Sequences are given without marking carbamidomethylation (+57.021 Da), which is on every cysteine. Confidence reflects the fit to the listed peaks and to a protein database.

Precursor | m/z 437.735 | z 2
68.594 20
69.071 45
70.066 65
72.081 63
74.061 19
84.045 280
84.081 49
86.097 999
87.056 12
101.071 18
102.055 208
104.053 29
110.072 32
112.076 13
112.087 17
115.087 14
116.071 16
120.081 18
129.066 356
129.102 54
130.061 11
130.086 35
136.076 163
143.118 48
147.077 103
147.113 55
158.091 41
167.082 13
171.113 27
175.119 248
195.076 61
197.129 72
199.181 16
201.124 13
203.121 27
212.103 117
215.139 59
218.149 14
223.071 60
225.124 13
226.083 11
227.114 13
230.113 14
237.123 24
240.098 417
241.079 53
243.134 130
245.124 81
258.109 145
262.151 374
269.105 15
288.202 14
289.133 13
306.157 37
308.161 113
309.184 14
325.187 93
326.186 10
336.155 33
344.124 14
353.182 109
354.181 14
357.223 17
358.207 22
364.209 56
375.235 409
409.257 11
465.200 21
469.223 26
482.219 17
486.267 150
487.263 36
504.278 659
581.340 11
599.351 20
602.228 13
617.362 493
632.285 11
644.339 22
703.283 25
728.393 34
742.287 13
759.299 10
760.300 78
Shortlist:
* EQIEISR (almost certain)
Elemental formula: C36H63N11O14; Matched intensity: 69%; From protein: Uncharacterized protein (PBR_0162, D8DYA9); Position in protein: 71-77; Protein's organism: Segatella baroniae; Neutral mass: 873.455 Da; Residues whose order the peaks leave open: E1-Q2
Fragment ions:
mz,ion
86.10,immonium L/I
504.28,y4
617.36,y5
240.10,b2-H2O
375.24,y3
262.15,y2
84.05,immonium E-H2O
175.12,y1
102.06,a1
486.27,y4-H2O
258.11,b2
243.13,internal IE
353.18,b3-H2O
245.12,y2-NH3
215.14,internal IE-CO
364.21,y6-H2O²⁺
241.08,b2-NH3
158.09,y1-NH3
728.39,y6-NH3
358.21,y3-NH3
599.35,y5-H2O
101.07,immonium Q
357.22,y3-H2O
112.09,immonium R-NH3
309.18,y5²⁺
230.11,a2
225.12,internal IE-H2O
201.12,internal IS

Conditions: The sample was prepared from Segatella baroniae B14. Recorded for this sample: strain: B14; material: cells; medium: M2-B. The proteins had been digested by trypsin. Which instrument and fragmentation? Q Exactive HF and HCD.